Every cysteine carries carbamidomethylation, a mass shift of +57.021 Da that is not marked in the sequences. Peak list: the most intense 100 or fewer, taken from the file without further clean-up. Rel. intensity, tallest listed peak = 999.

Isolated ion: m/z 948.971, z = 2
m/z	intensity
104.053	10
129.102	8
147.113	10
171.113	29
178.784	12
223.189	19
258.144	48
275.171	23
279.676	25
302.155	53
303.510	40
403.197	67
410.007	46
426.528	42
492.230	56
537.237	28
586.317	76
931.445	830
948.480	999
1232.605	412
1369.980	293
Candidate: VAMLSYSTLGSGSGPDVQK
Match confidence: 0.90
Other candidates: none close
Calculated monoisotopic mass: 1895.9299 Da
Cleavages seen: 7 of 18
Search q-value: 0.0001
Taxon: Chlamydomonas reinhardtii
Residues the ladder does not order: V1-A2, L4-Y6, S7-L9, G10-G14, P15-V17
Peak labels: 931.45 (y10); 1232.61 (y13); 586.32 (y5); 403.20 (internal-AMLS); 302.16 (b3); 258.14 (y2-17); 171.11 (b2); 275.17 (y2); 104.05 (imm M); 147.11 (y1); 129.10 (y1-18)

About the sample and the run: The material is from Chlamydomonas reinhardtii. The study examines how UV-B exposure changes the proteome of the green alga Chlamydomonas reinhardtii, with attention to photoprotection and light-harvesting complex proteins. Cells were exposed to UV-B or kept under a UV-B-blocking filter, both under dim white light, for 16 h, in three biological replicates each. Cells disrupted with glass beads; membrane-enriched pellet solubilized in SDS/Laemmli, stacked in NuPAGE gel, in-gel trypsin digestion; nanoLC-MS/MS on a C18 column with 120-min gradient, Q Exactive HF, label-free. Conditions of this sample: material: cells, membrane-enriched pellet; treatment: control (UV-B blocked); time: 16 h; medium: High Salt Medium. Digestion enzyme: trypsin. Spectra from Q Exactive HF.